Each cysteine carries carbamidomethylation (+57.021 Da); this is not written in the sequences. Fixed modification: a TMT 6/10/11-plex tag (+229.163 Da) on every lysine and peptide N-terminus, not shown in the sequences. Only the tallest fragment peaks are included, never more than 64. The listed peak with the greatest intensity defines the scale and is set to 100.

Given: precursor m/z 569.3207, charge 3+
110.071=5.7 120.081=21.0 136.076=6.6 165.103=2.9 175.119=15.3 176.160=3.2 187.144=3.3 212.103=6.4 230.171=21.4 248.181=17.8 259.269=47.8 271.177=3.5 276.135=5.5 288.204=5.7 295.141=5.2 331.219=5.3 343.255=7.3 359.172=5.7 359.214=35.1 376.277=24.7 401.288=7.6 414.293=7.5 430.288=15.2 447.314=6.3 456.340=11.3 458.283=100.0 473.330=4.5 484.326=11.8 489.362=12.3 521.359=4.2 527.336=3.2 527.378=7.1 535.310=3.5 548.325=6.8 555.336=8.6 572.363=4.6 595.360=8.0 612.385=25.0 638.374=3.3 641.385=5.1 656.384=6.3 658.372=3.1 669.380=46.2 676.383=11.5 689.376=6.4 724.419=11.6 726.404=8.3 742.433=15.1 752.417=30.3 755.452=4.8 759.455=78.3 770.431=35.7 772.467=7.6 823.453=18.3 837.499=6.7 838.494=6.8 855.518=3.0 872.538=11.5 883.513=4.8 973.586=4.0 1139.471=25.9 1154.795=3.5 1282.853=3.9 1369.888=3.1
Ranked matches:
- EVPNTLFQM(ox)LLR, confident, 99%
Modifications: oxidation on M9; Formula: C74[13C]4H129N18[15N]O21S; Theoretical neutral mass: 1704.9436 Da; Intensity explained: 65%; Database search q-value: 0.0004; Protein: Pyruvate carboxylase (pyc, Q9KWU4); Organism: Bacillus subtilis; Measured neutral mass: 1704.940 Da; Residues the ladder does not order: none
Assigned peaks: 120.081 Imm-F; 175.119 y(1); 212.103 int PN; 230.171 intact tag; 271.177 y(2)-NH3; 276.135 int FQ; 288.204 y(2); 331.219 a(1); 359.214 b(1); 401.288 y(3); 430.288 a(2); 458.283 b(2); 484.326 y(4)-CH4SO; 527.336 a(3); 548.325 y(4); 555.336 b(3); 612.385 y(5)-CH4SO; 641.385 a(4); 669.380 b(4); 676.383 y(5); 742.433 a(5); 752.417 b(5)-H2O; 759.455 y(6)-CH4SO; 770.431 b(5); 823.453 y(6); 855.518 a(6); 872.538 y(7)-CH4SO; 883.513 b(6); 973.586 y(8)-CH4SO

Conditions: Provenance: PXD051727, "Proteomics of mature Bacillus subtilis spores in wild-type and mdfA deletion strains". Sample from Bacillus subtilis PY79. Sample conditions: strain: PY79; material: mature spores; extract: high pH reversed-phase peptide fraction; fraction: 7. Protein cleavage by trypsin. Acquisition instrument: Orbitrap Fusion.